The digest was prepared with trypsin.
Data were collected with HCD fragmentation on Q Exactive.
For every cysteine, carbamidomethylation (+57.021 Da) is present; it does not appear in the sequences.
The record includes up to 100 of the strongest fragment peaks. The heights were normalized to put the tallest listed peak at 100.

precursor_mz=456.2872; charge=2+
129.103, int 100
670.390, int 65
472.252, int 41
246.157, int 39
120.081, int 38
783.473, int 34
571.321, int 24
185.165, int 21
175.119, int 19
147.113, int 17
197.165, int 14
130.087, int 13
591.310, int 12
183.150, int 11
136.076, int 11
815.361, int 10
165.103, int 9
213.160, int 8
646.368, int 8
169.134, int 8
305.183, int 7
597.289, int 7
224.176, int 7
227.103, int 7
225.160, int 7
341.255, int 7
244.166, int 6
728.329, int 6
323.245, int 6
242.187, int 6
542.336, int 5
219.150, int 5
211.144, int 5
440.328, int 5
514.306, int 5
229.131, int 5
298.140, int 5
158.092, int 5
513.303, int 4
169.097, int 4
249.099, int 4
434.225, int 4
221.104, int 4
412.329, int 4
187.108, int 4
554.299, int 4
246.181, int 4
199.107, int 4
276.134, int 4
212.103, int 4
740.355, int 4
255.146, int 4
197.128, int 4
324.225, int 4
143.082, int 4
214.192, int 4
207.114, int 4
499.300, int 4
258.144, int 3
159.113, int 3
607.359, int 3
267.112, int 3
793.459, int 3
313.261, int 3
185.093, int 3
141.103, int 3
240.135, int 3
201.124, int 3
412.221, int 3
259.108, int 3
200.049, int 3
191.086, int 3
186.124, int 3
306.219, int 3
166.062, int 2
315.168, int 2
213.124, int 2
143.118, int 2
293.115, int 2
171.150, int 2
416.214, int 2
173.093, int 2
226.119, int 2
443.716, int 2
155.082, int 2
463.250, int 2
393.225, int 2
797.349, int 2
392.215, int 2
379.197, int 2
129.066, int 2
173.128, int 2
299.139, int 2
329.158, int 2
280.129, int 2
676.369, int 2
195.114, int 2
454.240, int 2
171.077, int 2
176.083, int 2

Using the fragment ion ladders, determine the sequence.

The neutral mass is 910.560 Da for the 2+ precursor at m/z 456.2872.

The y ions, taken from the C-terminus, build up from water plus a proton (19.018):
y1 175.119: +156.101 = R
y2 246.157: +71.038 = A
y4 472.252: +226.095 = tentatively E + P, order unknown
y5 571.321: +99.069 = V
y6 670.390: +99.069 = V
y7 783.473: +113.083 = L/I
Gap between the last y ion and the whole peptide (MH+): 128.09 = K

b ions read from the N-terminal end; the starting point is a proton (1.007):
b2 242.187: +241.180 = tentatively K + L/I, order unknown
b3 341.255: +99.068 = V
b4 440.328: +99.073 = V

Putting the steps together: KLVV[226.095]AR. This is not a full sequence. I and L are not distinguished.

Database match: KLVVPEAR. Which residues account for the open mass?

PE weighs 226.095, for the gap of 226.095.
Total: 910.560 Da calculated, 910.560 Da from the precursor.

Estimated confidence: confident, 99%
Explained peaks:
y6	670.390
y4	472.252
y2	246.157
y7	783.473
y5	571.321
y1	175.119
b2-18	224.176
b2-17	225.160
b3	341.255
b3-18	323.245
b2	242.187
b4	440.328
y2-17	229.131
internal PEA	298.140
y1-17	158.092
a4	412.329
y5-17	554.299
b3-17	324.225
a2	214.192
a3	313.261
internal PEA-18	280.129
y4-18	454.240